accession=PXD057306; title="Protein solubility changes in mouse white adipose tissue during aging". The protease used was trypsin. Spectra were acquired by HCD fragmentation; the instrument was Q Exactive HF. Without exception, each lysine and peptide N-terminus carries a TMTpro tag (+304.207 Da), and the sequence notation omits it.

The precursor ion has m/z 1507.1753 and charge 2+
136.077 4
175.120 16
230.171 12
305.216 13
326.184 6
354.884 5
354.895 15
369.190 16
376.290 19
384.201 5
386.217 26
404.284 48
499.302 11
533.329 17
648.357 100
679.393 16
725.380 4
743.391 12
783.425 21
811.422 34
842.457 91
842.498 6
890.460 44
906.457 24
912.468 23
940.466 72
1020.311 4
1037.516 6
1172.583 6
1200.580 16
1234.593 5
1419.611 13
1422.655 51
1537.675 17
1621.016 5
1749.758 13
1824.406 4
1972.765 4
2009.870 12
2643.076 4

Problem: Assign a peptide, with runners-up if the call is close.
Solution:
1. VEDYEPYPDDGMGYGDYPM(ox)LPNR [0.95]

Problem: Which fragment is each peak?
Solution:
b3: 648.357
y7-CH4SO: 842.457
b5: 940.466
y13-CH4SO: 1422.655
b1: 404.284
b4: 811.422
y3: 386.217
y7: 906.457
a5: 912.468
a4: 783.425
a1: 376.290
b2: 533.329
y14-CH4SO: 1537.675
y1: 175.120
y3-NH3: 369.190
y6-CH4SO: 679.393
b7: 1200.580
cleaved tag: 305.216
y16-CH4SO: 1749.758
y18-CH4SO: 2009.870
y6: 743.391
y4: 499.302
b6: 1037.516
a7: 1172.583
y11-CH4SO: 1234.593
imm(Y): 136.077

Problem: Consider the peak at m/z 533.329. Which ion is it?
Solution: m/z 533.329 is labelled b2, which refers to the first 2 residues (VE), charge 1+.

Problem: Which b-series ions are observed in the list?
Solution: b1, b2, b3, b4, b5, b6 and b7.

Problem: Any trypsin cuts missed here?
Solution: It has none.

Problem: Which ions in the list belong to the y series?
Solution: y1, y3, y4, y6 and y7.